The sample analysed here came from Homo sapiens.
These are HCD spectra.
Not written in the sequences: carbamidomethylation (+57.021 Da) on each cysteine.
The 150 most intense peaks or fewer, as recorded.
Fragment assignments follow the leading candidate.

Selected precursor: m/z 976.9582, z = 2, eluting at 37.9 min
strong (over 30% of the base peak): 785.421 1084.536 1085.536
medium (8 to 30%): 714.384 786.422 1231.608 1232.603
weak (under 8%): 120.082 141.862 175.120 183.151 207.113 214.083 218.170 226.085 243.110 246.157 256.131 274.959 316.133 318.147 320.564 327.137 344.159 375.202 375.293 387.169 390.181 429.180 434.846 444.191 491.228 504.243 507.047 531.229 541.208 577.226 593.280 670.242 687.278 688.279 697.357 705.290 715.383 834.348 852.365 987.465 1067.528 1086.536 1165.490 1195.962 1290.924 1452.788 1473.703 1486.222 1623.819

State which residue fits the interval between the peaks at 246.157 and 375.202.
The observed gap, 129.045, agrees with the residue mass of glutamate (E), 129.043.

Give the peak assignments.
y1 (175.120); y2 (246.157); y3 (375.202); y4 (504.243); y6 (714.384); y7 (785.421); y10 (1084.536); y11 (1231.608); y13 (1473.703); y6-17 (697.357); b3-18 (214.083); b6-17 (577.226); b7-17 (705.290); b8-17 (852.365); internal NQ (243.110); internal TNQ (344.159); internal NQF (390.181); internal FTNQ (491.228); Imm-F (120.082); y6 isotope (715.383); y7 isotope (786.422); y10 isotope (1085.536); y10 2nd isotope (1086.536); y11 isotope (1232.603)

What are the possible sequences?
{"GSSFTNQFPSDAPLEEAR": "secure, 99%"}

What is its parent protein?
UBX domain-containing protein 4 (UBXN4, Q92575), residues 329 to 346.

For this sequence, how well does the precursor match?
The calculated value is m/z 976.9529, and the resulting error is +5.5 ppm.